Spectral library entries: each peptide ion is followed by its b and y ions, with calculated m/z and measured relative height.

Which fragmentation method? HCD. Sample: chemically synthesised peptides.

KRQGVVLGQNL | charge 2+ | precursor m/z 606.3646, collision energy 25
132.102	8	y1
246.145	33	y2
431.225	21	y4
483.796	42	b9^2
540.817	100	b10^2
544.309	24	y5
569.352	24	b5
643.377	17	y6
668.420	43	b6
781.504	60	b7
838.526	16	b8
966.584	54	b9
1083.627	13	y10

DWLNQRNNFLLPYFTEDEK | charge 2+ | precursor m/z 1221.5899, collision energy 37
147.113	58	y1
276.155	83	y2
302.114	53	b2
391.182	97	y3
415.198	21	b3
520.225	43	y4
594.781	33	b9^2
621.273	71	y5
768.341	70	y6
813.400	33	b6
931.404	24	y7
1028.457	100	y8
1041.486	36	b8
1141.541	27	y9
1188.554	41	b9
1301.639	81	b10
1414.723	69	b11

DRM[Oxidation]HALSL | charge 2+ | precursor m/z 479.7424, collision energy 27
110.071	3	imm(H)
132.102	25	y1
219.134	43	y2
278.618	27	b4^2
314.137	100	b5^2
332.218	5	y3
370.679	49	b6^2
414.195	29	b7^2
556.230	28	b4
627.267	39	b5
740.351	21	b6
827.383	7	b7

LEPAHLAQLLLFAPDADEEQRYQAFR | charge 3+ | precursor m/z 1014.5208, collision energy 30
175.119	13	y1
243.134	20	b2
322.187	8	y2
340.187	4	b3
393.224	4	y3
411.224	3	b4
484.757	9	y7^2
487.277	2	b9^2
521.283	6	y4
543.819	2	b10^2
548.283	26	b5
549.278	11	y8^2
613.799	32	y9^2
661.367	32	b6
671.313	2	y10^2
684.346	4	y5
706.831	54	y11^2
732.404	18	b7
764.345	2	y12^2
812.871	25	y13^2
848.390	26	y14^2
860.462	11	b8
921.924	44	y15^2
968.506	4	y7
973.547	12	b9
978.466	44	y16^2
1035.008	51	y17^2
1086.631	8	b10
1091.550	32	y18^2
1097.549	2	y8
1155.579	37	y19^2
1191.098	100	y20^2
1199.715	5	b11
1226.591	7	y9
1247.640	53	y21^2
1316.169	13	y22^2
1346.783	3	b12
1351.688	6	y23^2
1400.214	11	y24^2
1412.655	5	y11
1417.820	3	b13
1624.735	1	y13

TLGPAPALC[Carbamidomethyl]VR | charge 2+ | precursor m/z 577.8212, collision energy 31
175.119	4	y1
215.139	16	b2
272.160	6	b3
274.187	1	y2
358.200	66	y6^2
369.213	1	b4
393.718	5	y7^2
434.218	4	y3
440.250	2	b5
442.245	12	y8^2
470.755	15	y9^2
527.297	1	y10^2
547.302	9	y4
618.339	9	y5
715.392	100	y6
786.429	17	y7
883.482	20	y8
940.503	65	y9
1053.587	1	y10

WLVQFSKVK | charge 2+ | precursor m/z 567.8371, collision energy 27
147.113	10	y1
246.181	6	y2
300.171	61	b2
368.721	1	y6^2
374.276	3	y3
399.239	10	b3
418.255	14	y7^2
445.250	1	b7^2
461.308	8	y4
474.797	9	y8^2
494.784	1	b8^2
527.298	3	b4
608.377	20	y5
674.366	2	b5
736.435	38	y6
761.398	1	b6
835.504	100	y7
889.493	2	b7
948.588	20	y8
988.561	8	b8

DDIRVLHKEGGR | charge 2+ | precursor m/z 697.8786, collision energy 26
175.119	1	y1
289.162	3	y3
418.204	1	y4
500.246	1	b4
526.310	1	y9^2
546.299	1	y5
553.801	1	b9^2
582.852	100	y10^2
640.365	12	y11^2
683.358	1	y6
712.399	1	b6
796.442	1	y7
849.458	1	b7
895.511	1	y8
977.553	1	b8
1106.595	1	b9
1220.638	1	b11

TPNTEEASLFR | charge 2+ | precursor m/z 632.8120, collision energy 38
175.119	63	y1
199.108	37	b2
313.151	22	b3
322.187	23	y2
435.271	14	y3
522.303	29	y4
582.288	5	y10^2
593.341	77	y5
722.383	81	y6
851.426	68	y7
952.473	94	y8
1066.516	100	y9
1163.569	11	y10

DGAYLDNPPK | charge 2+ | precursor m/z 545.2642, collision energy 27
147.113	16	y1
173.056	37	b2
244.093	56	b3
244.166	16	y2
341.218	47	y3
407.156	20	b4
423.721	14	y7^2
455.261	21	y4
459.240	6	y8^2
520.240	8	b5
570.288	48	y5
683.372	100	y6
749.310	4	b7
846.436	76	y7
917.473	11	y8
974.494	6	y9